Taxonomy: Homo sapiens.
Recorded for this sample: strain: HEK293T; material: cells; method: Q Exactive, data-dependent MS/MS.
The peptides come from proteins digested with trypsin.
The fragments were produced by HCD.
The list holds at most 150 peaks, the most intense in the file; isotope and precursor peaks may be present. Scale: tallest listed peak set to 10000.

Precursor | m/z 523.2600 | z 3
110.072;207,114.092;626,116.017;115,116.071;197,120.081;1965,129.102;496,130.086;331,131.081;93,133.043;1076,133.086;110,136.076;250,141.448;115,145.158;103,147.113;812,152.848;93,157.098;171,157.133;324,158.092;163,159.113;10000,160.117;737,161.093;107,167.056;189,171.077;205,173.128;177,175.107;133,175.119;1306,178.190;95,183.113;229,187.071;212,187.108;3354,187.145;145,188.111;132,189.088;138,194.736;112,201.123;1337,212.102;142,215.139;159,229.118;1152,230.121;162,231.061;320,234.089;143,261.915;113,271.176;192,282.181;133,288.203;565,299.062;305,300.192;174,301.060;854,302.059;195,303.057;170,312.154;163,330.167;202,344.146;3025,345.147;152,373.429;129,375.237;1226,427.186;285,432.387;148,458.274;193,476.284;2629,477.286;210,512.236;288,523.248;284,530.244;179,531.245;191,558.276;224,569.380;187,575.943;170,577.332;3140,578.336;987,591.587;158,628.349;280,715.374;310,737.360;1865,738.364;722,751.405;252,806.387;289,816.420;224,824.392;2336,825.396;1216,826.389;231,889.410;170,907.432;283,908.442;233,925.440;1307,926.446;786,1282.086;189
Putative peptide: SVLDDLTSC[Carbamidomethyl]TTSLR
Assignment confidence: confident
Formula: C63H110N18O26S | Calculated mass: 1566.7559 Da | Precursor error: +1.4 ppm | Bonds covered: 11 of 13 | Stretches of unproven order: S1-V2
Ion assignments: a2+ 159.113, b2+ 187.108, y5+ 577.332, LDD internal 344.146, y4+ 476.284, y7+ 824.392, y6+ 737.360, SL internal 201.123, y8+ 925.440, y1+ 175.119, y3+ 375.237, y7+ isotope 825.396, LD internal 229.118, Imm-C(cam) 133.043, y5+ isotope 578.336, y8+ isotope 926.446, a2+ isotope 160.117, y6+ isotope 738.364, y2+ 288.203, DD internal 231.061, y7-H2O+ 806.387, b5-H2O+ 512.236, y8-H2O+ 907.432, y8-H2O+ isotope 908.442, SL-H2O internal 183.113, y4+ isotope 477.286, TS-H2O internal 171.077, DLT internal 330.167, y4-H2O+ 458.274, y2-NH3+ 271.176, b5+ 530.244, SL-CO internal 173.128, b3+ 300.192, DLT-H2O internal 312.154, y1-NH3+ 158.092, LD internal isotope 230.121, LT internal 215.139, LDD internal isotope 345.147, LT-CO internal 187.145, TS internal 189.088, b3-H2O+ 282.181, b2+ isotope 188.111, TS-CO internal 161.093